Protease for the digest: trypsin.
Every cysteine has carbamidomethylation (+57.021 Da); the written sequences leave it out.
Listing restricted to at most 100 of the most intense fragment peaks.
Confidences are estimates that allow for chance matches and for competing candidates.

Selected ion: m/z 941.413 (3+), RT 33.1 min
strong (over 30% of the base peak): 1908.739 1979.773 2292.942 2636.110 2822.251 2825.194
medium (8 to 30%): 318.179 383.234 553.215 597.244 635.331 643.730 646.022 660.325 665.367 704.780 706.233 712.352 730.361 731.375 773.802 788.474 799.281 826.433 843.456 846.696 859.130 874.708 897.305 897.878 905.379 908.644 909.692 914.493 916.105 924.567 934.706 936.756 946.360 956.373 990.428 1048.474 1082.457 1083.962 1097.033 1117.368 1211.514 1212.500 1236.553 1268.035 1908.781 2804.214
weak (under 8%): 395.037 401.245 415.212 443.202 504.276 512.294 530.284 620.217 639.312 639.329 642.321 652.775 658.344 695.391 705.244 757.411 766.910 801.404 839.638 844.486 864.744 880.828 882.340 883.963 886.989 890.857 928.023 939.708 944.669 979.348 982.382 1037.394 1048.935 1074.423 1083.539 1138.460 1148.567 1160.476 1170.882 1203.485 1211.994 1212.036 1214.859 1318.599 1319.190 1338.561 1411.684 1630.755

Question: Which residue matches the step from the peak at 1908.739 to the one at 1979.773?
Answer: Delta = 71.034; match: alanine (A) (residue mass 71.037).

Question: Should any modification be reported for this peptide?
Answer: Yes. Modification entry: phosphorylation on Y19.

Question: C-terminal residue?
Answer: K (lysine).

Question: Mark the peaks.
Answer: 318.18 is y(3); 504.28 is y(5); 704.78 is y(11)^2; 1908.74 is y(15); 1979.77 is y(16); 1082.46 is y(18)^2; 2292.94 is y(19); 1211.51 is y(20)^2; 1268.04 is y(21)^2; 2636.11 is y(22); 401.25 is b(4); 530.28 is b(5); 730.36 is b(7); 843.46 is b(8); 914.49 is b(9); 1630.76 is b(15); 1203.49 is b(20)^2; 1338.56 is b(23)^2; 946.36 is y(15)-NH3^2; 1138.46 is y(19)-NH3^2; 383.23 is b(4)-H2O; 712.35 is b(7)-H2O

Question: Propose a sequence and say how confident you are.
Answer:
  SVTLEEAIAEQNESERCEY(ph)SVGNK [very high, 98%]

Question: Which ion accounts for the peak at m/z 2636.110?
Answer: m/z: 2636.110 | Ion: y(22) | Description: the last 22 residues (TLEEAIAEQNESERCEYSVGNK), charge 1+

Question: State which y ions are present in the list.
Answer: y3, y5, y11, y15, y16, y18, y19, y20, y21 and y22.

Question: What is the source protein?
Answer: BCL-6 corepressor (BCOR, Q6W2J9), residues 1064 to 1087.